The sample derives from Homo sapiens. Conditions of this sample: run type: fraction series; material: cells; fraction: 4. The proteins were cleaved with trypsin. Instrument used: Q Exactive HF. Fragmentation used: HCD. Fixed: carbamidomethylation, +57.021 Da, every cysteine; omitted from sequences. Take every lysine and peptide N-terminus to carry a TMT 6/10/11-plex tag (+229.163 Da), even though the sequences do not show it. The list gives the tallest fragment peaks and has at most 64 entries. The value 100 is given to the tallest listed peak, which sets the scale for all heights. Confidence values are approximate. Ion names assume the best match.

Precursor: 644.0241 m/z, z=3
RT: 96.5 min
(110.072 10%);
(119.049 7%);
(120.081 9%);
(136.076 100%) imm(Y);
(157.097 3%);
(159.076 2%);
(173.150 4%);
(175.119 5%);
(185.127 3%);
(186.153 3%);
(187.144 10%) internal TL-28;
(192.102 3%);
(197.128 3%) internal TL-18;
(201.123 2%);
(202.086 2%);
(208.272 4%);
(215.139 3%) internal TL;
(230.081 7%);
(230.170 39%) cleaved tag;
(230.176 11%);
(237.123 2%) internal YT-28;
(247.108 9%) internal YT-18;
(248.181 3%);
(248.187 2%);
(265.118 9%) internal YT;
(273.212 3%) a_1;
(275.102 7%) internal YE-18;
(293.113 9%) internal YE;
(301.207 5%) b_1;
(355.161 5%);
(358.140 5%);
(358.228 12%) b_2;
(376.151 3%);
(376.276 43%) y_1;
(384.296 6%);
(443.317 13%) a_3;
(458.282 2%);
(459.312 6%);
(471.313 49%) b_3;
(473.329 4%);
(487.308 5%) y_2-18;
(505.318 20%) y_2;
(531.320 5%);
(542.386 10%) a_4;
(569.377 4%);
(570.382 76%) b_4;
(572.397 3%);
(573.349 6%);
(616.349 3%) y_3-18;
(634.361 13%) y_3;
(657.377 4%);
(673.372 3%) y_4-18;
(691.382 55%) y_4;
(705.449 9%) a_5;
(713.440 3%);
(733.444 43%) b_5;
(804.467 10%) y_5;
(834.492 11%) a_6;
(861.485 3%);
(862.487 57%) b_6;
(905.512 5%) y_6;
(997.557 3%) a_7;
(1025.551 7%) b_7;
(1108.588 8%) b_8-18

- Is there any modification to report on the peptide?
  Modifications to report: none.

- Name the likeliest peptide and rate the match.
  AGLVYEYTLGEEK (0.99)

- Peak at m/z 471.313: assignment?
  m/z 471.313 corresponds to b_3, i.e. the first 3 residues (AGL), charge 1+.

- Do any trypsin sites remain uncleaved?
  None.

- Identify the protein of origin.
  T-complex protein 1 subunit zeta (CCT6A, P40227), residues 347 to 359; it is shared, with other genes numbering 1.